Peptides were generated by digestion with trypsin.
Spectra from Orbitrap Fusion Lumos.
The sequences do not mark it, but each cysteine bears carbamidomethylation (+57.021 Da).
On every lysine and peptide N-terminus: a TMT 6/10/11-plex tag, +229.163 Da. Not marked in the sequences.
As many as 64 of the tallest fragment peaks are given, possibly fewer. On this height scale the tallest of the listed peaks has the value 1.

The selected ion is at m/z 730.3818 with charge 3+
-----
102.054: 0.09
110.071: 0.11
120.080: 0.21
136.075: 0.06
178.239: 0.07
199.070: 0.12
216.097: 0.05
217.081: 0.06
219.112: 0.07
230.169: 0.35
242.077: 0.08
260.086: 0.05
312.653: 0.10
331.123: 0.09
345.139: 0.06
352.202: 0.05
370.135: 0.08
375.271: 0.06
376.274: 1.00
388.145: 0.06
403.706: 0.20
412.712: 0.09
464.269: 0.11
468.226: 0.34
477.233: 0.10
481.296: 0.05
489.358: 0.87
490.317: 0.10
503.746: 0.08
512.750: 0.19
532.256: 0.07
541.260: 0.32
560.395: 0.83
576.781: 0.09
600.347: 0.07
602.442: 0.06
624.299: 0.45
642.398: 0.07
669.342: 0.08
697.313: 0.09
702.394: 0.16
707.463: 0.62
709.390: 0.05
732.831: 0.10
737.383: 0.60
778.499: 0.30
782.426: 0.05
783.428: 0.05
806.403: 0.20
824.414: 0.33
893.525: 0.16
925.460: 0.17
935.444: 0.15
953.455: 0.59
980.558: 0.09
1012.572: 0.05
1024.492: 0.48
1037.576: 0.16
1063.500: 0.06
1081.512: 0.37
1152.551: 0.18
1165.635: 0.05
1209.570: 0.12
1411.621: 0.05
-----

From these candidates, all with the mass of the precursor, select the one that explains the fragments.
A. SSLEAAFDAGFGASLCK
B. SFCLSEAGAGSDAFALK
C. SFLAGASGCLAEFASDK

Option B: SFCLSEAGAGSDAFALK. Matching b and y ions: 1 for A, 19 for B and 2 for C.

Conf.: high
Fragment ions:
mz,ion
376.27,y1
489.36,y2
560.40,y3
707.46,y4
737.38,b4
953.46,b6
1024.49,b7
624.30,b3
1081.51,b8
230.17,tag ion
824.41,b5
778.50,y5
120.08,Imm-F
806.40,b5-H2O
1152.55,b9
925.46,a6
1037.58,y8
893.53,y6
935.44,b6-H2O
199.07,SE-H2O internal
1209.57,b10
464.27,b2
102.05,Imm-E
980.56,y7
331.12,AGSD internal
242.08,GSD-H2O internal
219.11,AF internal
217.08,SE internal
1063.50,b8-H2O
345.14,SEAG internal
216.10,AGS internal
1411.62,b12
709.39,a4
1165.64,y10
260.09,GSD internal